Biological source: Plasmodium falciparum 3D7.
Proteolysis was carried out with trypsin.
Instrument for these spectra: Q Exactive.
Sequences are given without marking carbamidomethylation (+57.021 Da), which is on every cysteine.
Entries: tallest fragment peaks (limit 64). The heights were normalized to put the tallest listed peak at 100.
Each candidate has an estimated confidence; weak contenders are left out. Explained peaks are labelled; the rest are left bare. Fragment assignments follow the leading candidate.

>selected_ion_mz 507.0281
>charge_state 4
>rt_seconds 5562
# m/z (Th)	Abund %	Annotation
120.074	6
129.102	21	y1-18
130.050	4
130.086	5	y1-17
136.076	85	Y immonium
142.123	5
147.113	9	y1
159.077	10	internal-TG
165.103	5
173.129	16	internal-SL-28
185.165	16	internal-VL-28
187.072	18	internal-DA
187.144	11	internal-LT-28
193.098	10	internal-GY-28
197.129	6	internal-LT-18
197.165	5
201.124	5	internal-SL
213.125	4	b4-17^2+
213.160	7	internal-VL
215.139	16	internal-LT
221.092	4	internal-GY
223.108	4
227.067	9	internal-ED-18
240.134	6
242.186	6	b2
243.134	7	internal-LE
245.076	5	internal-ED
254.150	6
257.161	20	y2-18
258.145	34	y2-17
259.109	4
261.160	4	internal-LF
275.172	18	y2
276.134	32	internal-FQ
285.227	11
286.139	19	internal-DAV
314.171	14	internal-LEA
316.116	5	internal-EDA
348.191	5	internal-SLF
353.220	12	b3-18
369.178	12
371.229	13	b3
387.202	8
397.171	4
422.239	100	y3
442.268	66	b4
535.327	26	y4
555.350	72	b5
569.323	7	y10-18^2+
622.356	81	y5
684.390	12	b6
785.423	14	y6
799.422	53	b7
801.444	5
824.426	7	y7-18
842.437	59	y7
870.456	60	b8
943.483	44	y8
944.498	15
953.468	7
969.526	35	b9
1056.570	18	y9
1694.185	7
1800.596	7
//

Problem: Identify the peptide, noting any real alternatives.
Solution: KLEALEDAVLTGYSLFQK
P(correct): 99%